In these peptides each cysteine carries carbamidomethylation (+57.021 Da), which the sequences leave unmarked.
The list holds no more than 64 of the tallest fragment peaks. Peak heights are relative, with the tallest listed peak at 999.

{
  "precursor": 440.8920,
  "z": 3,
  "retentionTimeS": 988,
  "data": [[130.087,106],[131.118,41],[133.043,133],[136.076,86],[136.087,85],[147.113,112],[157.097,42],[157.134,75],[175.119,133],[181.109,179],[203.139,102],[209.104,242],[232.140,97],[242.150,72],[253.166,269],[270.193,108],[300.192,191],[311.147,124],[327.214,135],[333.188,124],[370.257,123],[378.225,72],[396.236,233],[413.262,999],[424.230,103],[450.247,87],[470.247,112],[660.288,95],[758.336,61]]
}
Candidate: HAIQLCQHTGR 0.99
PTMs: only the fixed ones; Chemical formula: C54H89N21O16S; Calculated monoisotopic mass: 1319.6517 Da; Precursor error: +1.9 ppm; Explained intensity: 27%; Bond coverage: 7 of 10; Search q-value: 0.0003; Source protein: Coiled-coil domain-containing protein 22 (CCDC22, A0A9L0RIZ7); Residues: 282-292; Species: Equus caballus; Observed mass: 1319.654 Da; Residues the ladder does not order: H1-A2, I3-Q4, C6-Q7
Ions assigned: 175.119: y1, 232.140: y2, 333.188: y3, 470.247: y4, 758.336: y6, 209.104: b2, 450.247: b4, 181.109: a2, 133.043: C(cam) immonium

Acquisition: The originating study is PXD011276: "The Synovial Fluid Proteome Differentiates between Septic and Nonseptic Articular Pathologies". The sample is from Equus caballus. Sample conditions: material: synovial fluid; health: healthy; collection: post mortem, abattoir; extract: ProteoMiner low-abundance protein enrichment, on-bead tryptic digest. Proteolysis: trypsin. Which instrument? Q Exactive.